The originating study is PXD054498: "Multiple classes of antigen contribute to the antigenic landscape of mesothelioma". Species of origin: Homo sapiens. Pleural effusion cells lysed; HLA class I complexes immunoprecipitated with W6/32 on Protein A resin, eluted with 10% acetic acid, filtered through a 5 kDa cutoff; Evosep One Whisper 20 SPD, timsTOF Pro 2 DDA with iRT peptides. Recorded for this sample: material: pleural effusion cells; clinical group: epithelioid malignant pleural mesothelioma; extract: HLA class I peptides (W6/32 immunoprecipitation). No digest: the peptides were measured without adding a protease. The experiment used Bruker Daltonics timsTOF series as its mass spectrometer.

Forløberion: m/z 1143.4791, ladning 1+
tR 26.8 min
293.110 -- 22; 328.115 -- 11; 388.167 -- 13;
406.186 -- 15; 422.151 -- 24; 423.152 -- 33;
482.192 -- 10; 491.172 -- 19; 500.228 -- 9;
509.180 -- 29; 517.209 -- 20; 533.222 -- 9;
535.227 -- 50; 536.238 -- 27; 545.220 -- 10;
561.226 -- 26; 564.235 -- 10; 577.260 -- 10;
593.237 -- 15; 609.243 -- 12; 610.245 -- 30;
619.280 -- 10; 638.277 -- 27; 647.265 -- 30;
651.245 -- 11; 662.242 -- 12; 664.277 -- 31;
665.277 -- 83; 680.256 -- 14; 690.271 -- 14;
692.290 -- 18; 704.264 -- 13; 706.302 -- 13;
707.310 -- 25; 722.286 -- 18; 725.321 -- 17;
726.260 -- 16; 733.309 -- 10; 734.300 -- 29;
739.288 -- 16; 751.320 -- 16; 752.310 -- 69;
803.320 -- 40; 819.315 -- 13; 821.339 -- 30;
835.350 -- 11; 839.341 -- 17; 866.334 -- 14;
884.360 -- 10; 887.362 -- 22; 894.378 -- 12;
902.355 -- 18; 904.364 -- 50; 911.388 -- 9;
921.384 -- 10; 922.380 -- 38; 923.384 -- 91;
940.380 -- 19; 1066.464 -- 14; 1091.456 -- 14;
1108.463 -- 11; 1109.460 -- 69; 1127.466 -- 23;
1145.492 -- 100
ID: EIYEESSTW [highly likely, 90%]
Elemental formula: C51H70N10O20
Error: -4.3 ppm
Cleavages seen: 4 of 8
Protein's organism: Homo sapiens
Measured neutral mass: 1142.472 Da
Fragment assignments: 609.243 is y5, 406.186 is b3, 535.227 is b4, 664.277 is b5, 751.320 is b6, 517.209 is b4-H2O, 733.309 is b6-H2O, 921.384 is b8-H2O, 536.238 is b4 M+1